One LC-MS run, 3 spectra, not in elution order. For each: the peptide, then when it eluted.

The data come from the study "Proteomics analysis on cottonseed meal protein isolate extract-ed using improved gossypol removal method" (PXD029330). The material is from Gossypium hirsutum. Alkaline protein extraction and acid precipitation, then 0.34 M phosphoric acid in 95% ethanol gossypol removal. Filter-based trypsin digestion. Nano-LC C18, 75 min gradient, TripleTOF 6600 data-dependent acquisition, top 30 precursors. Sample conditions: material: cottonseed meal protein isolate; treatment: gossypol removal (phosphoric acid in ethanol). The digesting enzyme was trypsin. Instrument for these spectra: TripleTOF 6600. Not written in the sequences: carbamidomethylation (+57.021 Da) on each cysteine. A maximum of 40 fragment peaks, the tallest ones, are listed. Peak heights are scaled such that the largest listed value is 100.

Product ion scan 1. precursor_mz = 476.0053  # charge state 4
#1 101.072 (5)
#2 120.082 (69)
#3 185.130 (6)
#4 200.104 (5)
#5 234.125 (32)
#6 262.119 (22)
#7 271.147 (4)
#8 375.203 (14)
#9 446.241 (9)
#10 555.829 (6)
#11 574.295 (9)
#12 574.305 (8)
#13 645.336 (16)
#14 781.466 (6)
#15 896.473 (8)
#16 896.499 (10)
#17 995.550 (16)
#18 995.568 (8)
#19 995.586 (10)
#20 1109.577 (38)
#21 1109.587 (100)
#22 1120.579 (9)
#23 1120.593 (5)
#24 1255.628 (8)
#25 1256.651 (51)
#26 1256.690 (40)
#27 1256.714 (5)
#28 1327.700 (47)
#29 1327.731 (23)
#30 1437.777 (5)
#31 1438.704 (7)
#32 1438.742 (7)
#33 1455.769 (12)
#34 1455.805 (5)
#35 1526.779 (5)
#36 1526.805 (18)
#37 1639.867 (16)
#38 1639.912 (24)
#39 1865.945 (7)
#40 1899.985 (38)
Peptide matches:
* NFLAQAFNVDHDIIRK (prob. 99%)
Fragment ions: y9+ at 1109.587, Imm-F at 120.082, y11+ at 1327.700, y10+ at 1256.690, a2+ at 234.125, y14+ at 1639.912, b2+ at 262.119, y13+ at 1526.805, b6+ at 645.336, b3+ at 375.203, y12+ at 1455.769, y7+ at 896.499, b5+ at 574.295, b4+ at 446.241, y8+ at 995.568, y12-NH3+ at 1438.742, internal LA at 185.130, y6+ at 781.466, Imm-Q at 101.072, y12-H2O+ at 1437.777, internal AQ at 200.104
Eluted at 56.9 min

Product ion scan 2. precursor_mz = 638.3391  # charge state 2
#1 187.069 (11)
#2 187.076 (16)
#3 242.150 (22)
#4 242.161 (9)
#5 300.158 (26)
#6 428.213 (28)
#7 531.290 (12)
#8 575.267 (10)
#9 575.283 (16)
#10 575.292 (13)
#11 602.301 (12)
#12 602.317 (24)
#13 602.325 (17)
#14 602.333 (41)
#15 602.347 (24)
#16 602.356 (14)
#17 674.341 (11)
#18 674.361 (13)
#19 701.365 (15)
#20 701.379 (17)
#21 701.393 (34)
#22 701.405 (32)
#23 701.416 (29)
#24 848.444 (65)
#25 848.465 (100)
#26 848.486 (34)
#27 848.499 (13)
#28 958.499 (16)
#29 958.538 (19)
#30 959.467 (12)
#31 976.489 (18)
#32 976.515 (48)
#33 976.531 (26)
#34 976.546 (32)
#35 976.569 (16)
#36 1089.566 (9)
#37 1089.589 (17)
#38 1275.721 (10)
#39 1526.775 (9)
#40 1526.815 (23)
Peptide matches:
* DALQFVADLQR (prob. 99%)
Fragment ions: y7+ at 848.465, y8+ at 976.515, y6+ at 701.393, b4+ at 428.213, b3+ at 300.158, y9+ at 1089.589, y5+ at 602.325, b5+ at 575.283, y8-H2O+ at 958.499, y4+ at 531.290, b2+ at 187.069, b6+ at 674.341
Eluted at 64.3 min

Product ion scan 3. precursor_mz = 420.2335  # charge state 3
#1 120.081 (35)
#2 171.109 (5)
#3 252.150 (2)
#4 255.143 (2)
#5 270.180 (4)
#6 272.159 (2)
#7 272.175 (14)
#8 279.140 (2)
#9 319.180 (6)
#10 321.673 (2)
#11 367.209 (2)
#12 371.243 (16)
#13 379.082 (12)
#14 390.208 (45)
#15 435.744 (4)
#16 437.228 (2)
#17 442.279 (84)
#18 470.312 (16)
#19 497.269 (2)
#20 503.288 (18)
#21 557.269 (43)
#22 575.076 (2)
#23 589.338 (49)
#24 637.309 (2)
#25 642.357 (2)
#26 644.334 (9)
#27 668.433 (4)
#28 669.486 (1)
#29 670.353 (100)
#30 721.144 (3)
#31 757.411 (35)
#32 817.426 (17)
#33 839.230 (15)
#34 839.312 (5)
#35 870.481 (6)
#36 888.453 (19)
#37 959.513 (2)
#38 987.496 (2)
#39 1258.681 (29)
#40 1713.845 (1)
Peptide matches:
* VREGDIFAVPR (prob. 99%)
Fragment ions: b6+ at 670.353, y4+ at 442.279, y5+ at 589.338, b5+ at 557.269, b2-NH3++ at 120.081, b8+ at 888.453, b7+ at 817.426, y3+ at 371.243, y2+ at 272.175, y2-NH3+ at 255.143, b3-H2O+ at 367.209, b5++ at 279.140, a6+ at 642.357
Eluted at 40.9 min